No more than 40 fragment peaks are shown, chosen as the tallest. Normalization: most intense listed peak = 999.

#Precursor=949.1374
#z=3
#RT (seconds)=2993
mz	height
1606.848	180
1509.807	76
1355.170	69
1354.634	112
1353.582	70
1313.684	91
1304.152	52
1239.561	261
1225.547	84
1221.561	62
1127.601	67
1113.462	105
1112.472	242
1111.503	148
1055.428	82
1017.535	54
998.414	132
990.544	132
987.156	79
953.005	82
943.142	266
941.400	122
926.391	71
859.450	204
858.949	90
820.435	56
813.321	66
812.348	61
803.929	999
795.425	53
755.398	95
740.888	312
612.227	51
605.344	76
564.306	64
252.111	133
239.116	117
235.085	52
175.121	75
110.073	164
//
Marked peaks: 175.121 -> y1, 605.344 -> y5, 820.435 -> y7, 990.544 -> y9, 1127.601 -> y10, 564.306 -> y10 2+, 1313.684 -> y12, 1509.807 -> y14, 755.398 -> y14 2+, 1606.848 -> y15, 803.929 -> y15 2+, 953.005 -> y18 2+, 1017.535 -> y19 2+, 1304.152 -> y24 2+, 239.116 -> b2, 612.227 -> b5, 812.348 -> b7, 941.400 -> b8, 998.414 -> b9, 1111.503 -> b10, 1239.561 -> b11, 795.425 -> y15-NH3 2+, 858.949 -> y16-H2O 2+, 859.450 -> y16-NH3 2+, 1221.561 -> b11-H2O, 943.142 -> precursor-H2O 3+, 110.073 -> immonium H
Proposed peptide: HTEDESLEGIQPPVGEHGLNTPFSVR
How sure: near certain
Competing matches: none
Matched intensity: 72%
Bond coverage: 14 of 25
Organism: Homo sapiens

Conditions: Sample origin: Homo sapiens. Fragmentation used: HCD.